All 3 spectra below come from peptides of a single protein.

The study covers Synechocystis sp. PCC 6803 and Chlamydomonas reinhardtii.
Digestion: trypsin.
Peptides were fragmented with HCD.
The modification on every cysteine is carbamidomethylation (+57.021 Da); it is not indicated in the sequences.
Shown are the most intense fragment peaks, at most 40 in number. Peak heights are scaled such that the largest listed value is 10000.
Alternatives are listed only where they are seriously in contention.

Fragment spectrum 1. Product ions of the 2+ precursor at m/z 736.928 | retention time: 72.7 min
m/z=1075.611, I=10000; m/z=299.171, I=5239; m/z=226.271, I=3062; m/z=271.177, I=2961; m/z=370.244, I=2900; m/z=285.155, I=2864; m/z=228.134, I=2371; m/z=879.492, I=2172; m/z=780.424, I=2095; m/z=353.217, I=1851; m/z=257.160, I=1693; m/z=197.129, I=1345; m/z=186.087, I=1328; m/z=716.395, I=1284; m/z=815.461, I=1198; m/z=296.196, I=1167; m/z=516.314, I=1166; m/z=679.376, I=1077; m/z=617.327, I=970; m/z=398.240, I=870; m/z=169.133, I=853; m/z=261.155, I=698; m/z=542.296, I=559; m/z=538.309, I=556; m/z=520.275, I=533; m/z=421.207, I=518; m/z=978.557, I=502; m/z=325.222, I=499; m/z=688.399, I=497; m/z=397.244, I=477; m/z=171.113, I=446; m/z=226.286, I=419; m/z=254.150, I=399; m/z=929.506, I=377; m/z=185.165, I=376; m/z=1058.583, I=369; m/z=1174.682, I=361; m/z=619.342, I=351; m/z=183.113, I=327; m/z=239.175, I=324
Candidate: LGGAVPVVTYGVVNK
Probability: 0.99
Fragment assignments: y2 = 261.155, y5 = 516.314, y6 = 679.376, y7 = 780.424, y8 = 879.492, y9 = 978.557, y10 = 1075.611, y10 2+ = 538.309, y11 = 1174.682, b2 = 171.113, b3 = 228.134, b4 = 299.171, b5 = 398.240, y10-NH3 = 1058.583, a4 = 271.177, a5 = 370.244, internal VP-CO = 169.133, internal GGA = 186.087, internal VP = 197.129, internal GGAV = 285.155, internal VPV = 296.196, internal PVVT = 397.244, internal VTYG = 421.207, internal PVVTYG = 617.327

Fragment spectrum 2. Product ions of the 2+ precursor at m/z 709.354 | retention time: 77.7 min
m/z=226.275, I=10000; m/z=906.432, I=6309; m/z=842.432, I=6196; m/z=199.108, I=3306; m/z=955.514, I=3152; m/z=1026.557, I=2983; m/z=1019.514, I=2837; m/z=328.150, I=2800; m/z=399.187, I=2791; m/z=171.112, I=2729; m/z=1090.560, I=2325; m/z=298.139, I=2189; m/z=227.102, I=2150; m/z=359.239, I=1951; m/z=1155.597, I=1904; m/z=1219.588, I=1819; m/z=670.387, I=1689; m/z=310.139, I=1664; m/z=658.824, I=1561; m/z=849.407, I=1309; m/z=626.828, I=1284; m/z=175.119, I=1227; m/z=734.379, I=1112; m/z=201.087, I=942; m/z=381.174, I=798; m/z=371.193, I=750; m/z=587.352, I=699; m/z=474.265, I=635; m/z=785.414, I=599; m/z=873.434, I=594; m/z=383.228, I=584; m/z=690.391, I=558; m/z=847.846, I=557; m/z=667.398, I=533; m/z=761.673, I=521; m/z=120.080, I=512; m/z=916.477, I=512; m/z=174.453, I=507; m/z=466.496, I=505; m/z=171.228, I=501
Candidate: TPEALGDM[Oxidation]LDALR
Probability: 0.99
Fragment assignments: y1 = 175.119, y3 = 359.239, y4 = 474.265, y5 = 587.352, y6 = 734.379, y7 = 849.407, y8 = 906.432, y9 = 1019.514, y10 = 1090.560, y11 = 1219.588, y12 2+ = 658.824, b2 = 199.108, b3 = 328.150, b4 = 399.187, y6-CH4SO = 670.387, y7-CH4SO = 785.414, y8-CH4SO = 842.432, y9-CH4SO = 955.514, y10-CH4SO = 1026.557, y11-CH4SO = 1155.597, y12-CH4SO 2+ = 626.828, b3-H2O = 310.139, b4-H2O = 381.174, a2 = 171.112, a4 = 371.193, internal EA = 201.087, internal PE = 227.102, internal PEA = 298.139

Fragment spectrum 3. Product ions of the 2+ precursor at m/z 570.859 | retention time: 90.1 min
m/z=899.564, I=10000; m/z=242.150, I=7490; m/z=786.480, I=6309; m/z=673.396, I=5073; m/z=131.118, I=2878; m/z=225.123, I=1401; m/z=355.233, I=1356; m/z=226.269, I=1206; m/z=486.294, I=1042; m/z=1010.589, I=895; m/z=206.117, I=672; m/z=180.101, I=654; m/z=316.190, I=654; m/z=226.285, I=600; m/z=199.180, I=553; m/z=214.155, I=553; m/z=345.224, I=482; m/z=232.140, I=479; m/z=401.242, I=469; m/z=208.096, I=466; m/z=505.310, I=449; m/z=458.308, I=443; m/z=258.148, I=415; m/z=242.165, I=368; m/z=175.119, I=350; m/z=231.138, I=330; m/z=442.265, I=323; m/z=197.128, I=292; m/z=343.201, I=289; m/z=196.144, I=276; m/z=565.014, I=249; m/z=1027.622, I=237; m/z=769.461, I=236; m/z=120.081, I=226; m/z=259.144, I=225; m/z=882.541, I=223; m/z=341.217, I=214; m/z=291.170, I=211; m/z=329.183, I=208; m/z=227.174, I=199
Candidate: LQIITNLLGR
Probability: 0.99
Fragment assignments: y1 = 175.119, y2 = 232.140, y3 = 345.224, y4 = 458.308, y6 = 673.396, y7 = 786.480, y8 = 899.564, y9 = 1027.622, b2 = 242.150, b3 = 355.233, y7-NH3 = 769.461, y8-NH3 = 882.541, y9-NH3 = 1010.589, y9-H2O 2+ = 505.310, b2-NH3 = 225.123, a2 = 214.155, internal II-CO = 199.180, internal II = 227.174, internal ITN = 329.183, internal NLL = 341.217, internal IITN = 442.265

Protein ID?
Mur ligase central domain-containing protein (CHLRE_12g519900v5, A0A2K3D404, Chlamydomonas reinhardtii).

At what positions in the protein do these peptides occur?
LGGAVPVVTYGVVNK (481-495), LQIITNLLGR (522-531), TPEALGDMLDALR (585-597).

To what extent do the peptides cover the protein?
The covered part amounts to 38 of 803 residues (5%).